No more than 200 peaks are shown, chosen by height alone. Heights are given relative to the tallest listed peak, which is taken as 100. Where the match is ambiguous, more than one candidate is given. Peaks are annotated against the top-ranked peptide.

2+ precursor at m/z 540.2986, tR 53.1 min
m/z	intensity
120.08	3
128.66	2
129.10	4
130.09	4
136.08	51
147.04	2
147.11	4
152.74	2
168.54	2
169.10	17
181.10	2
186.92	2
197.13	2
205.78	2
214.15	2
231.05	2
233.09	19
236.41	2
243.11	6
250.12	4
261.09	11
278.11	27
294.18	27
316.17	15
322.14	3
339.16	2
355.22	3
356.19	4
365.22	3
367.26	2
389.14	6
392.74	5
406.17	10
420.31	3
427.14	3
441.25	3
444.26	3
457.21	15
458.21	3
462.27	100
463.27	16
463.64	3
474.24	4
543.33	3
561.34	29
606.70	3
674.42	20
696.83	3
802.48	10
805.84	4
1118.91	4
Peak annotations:
y1 +K 147.11
y2 +F 294.18
y3 +A 365.22
y4 +P 462.27
y5 +V 561.34
y6 +L 674.42
y7 +Q 802.48
b2 +YN 278.11
b3 +Q 406.17
y1-18 129.10
y1-17 130.09
y4-18 444.26
b2-17 261.09
b3-17 389.14
a2 250.12
internal-PA 169.10
internal-VP 197.13
internal-NQ 243.11
internal-PAF 316.17
internal-NQL 356.19
imm F 120.08
imm Y 136.08
y4 isotope 463.27
Interpretation: YNQLVPAFK
Est. probability: 0.99
Modified residues: none
Chemical formula: C52H78N12O13
Theoretical neutral mass: 1078.5811 Da
Matched intensity: 79%
Bonds covered: 7 of 8
Stretches of unproven order: Y1-N2

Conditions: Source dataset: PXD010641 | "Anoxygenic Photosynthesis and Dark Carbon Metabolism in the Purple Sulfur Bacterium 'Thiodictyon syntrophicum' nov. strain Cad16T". Sample source (organism): Candidatus Thiodictyon syntrophicum str. Cad16. Recorded for this sample: strain: Cad16T; genome: GCA_002813775.1; material: cells from in situ dialysis bag culture; medium: autotrophic Pfennig's medium II; setting: Lake Cadagno chemocline, in situ. The digestion used trypsin. The mass spectrometer used was Q Exactive, with HCD as the fragmentation method.